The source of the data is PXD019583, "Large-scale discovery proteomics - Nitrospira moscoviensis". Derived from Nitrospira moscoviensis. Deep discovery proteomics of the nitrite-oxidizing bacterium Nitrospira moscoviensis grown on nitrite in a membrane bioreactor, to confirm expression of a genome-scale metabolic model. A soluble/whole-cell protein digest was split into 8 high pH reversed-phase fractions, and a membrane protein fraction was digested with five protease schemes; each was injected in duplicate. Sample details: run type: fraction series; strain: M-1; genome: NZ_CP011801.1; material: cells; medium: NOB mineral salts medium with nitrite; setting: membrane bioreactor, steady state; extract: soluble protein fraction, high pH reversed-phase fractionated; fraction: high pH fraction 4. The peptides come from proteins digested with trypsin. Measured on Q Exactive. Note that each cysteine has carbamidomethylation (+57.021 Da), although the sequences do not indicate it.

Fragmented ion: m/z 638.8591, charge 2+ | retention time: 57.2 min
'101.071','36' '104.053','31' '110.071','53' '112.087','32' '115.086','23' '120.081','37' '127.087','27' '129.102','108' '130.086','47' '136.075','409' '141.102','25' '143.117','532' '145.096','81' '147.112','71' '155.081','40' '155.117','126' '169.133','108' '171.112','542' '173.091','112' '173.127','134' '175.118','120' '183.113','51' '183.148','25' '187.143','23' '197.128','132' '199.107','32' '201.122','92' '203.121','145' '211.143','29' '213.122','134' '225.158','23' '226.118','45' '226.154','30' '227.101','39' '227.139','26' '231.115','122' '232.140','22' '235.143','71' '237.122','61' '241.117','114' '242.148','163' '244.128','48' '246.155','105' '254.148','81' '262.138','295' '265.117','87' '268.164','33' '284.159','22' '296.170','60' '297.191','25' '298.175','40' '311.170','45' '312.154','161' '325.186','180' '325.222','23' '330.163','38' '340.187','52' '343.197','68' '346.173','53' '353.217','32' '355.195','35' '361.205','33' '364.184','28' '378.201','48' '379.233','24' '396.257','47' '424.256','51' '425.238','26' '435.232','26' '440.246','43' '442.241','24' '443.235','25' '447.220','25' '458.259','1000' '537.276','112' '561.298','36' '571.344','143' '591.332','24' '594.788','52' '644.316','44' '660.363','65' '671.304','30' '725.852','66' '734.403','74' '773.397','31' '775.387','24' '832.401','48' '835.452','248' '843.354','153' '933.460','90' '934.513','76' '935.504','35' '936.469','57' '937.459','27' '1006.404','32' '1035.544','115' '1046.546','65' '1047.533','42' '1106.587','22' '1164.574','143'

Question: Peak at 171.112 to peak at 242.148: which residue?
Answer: The interval measures 71.036 and matches alanine (A), residue mass 71.037.

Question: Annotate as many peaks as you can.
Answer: y1-H2O (129.10) | y1-NH3 (130.09) | Y immonium (136.08) | a2 (143.12) | AT-CO internal (145.10) | y1 (147.11) | AT-H2O internal (155.08) | PV-CO internal (169.13) | b2 (171.11) | AT internal (173.09) | TV-CO internal (173.13) | TV-H2O internal (183.11) | LP-CO internal (183.15) | PV internal (197.13) | TV internal (201.12) | LP internal (211.14) | TY-CO internal (237.12) | b3 (242.15) | y2-H2O (244.13) | y2 (262.14) | TY internal (265.12) | PVD internal (312.15) | b4-H2O (325.19) | b4 (343.20) | VTY-H2O internal (346.17) | y3 (361.21) | VTY internal (364.18) | TYL internal (378.20) | b5-H2O (424.26) | LPVD internal (425.24) | y4-H2O (440.25) | y4 (458.26) | y5 (571.34) | y6 (734.40) | y7 (835.45) | y8 (934.51)

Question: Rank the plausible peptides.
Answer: {"GLATVTYLPVDK": "99%"}
Probable co-eluting peptide: VMLTGDVLSDAR, 2+, precursor 638.83. Ions: y1 (175.12) | b2 (231.12) | y2 (246.16) | y5 (561.30) | y6 (660.36) | y7 (775.39) | y9 (933.46) | y10 (1046.55)